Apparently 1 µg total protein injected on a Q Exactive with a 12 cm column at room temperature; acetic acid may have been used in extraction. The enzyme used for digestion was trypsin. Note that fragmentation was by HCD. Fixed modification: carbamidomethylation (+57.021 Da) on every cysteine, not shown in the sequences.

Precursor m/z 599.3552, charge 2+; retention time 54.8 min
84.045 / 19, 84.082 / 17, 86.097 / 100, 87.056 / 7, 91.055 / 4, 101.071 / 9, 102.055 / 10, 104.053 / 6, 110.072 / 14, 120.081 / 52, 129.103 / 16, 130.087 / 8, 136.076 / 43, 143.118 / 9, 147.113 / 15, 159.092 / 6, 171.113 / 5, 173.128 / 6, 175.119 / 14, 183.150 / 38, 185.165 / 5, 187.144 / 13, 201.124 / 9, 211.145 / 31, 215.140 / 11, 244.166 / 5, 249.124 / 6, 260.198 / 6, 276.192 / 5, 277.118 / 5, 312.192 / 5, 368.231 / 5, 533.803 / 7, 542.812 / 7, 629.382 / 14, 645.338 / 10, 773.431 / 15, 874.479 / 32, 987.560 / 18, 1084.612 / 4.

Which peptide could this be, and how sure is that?
LPLTGSPFPLR
Estimated confidence: confident
Other contenders: none

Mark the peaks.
{"86.097": "Imm-L/I", "120.081": "Imm-F", "183.150": "a2", "874.479": "y8", "211.145": "b2", "987.560": "y9", "773.431": "y7", "175.119": "y1", "629.382": "y5", "187.144": "LT-CO internal", "215.140": "LT internal", "542.812": "y10(2+)", "533.803": "y10-H2O(2+)", "312.192": "PLT internal", "368.231": "y3-NH3", "1084.612": "y10"}

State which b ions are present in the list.
b2.

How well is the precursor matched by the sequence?
The m/z should be 599.3531 in theory, so the error is +3.4 ppm.

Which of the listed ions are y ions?
y1, y5, y7, y8, y9 and y10.

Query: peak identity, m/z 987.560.
The peak at m/z 987.560 is y9: the last 9 residues (LTGSPFPLR), charge 1+.